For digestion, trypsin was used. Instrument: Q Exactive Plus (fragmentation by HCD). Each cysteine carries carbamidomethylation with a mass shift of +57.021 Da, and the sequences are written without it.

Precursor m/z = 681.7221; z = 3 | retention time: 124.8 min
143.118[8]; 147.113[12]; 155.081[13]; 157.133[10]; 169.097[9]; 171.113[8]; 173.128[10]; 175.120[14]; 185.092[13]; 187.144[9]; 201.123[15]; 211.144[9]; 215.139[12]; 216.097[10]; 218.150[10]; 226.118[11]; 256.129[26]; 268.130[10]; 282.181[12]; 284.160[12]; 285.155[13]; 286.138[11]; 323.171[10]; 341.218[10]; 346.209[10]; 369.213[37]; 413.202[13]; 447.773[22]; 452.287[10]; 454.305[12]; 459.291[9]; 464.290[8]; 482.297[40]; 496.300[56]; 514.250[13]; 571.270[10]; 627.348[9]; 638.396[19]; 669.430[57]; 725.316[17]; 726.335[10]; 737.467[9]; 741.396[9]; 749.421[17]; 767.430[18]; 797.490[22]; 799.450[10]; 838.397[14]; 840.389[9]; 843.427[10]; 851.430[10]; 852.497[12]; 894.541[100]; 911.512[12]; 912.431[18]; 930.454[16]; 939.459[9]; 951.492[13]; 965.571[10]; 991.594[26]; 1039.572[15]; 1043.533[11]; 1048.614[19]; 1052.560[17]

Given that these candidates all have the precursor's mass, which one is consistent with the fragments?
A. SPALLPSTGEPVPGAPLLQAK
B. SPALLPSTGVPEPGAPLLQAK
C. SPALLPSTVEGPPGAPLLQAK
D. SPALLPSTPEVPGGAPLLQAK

Answer C: SPALLPSTVEGPPGAPLLQAK. b and y ions that find a matching peak: 13 for A, 13 for B, 17 for C and 11 for D.

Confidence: confident, 99%
Annotation: y1 +K = 147.113 | y2 +A = 218.150 | y3 +Q = 346.209 | y4 +L = 459.291 | y6 +PL = 669.430 | y8 +GA = 797.490 | y9 +P = 894.541 | y9++ = 447.773 | y10 +P = 991.594 | y10++ = 496.300 | y11 +G = 1048.614 | b2 +SP = 185.092 | b3 +A = 256.129 | b4 +L = 369.213 | b5 +L = 482.297 | b8 +PST = 767.430 | b11 +VEG = 1052.560 | y2-NH3 = 201.123 | b5-H2O = 464.290 | b8-H2O = 749.421 | a4 = 341.218 | a5 = 454.305 | internal-GP = 155.081 | internal-PA = 169.097 | internal-LP = 211.144 | internal-PGA = 226.118 | internal-PST-H2O = 268.130 | internal-PAL = 282.181 | internal-PST = 286.138 | internal-PPGA = 323.171 | internal-PLLQ = 452.287 | internal-PSTVE = 514.250 | internal-PSTVEG = 571.270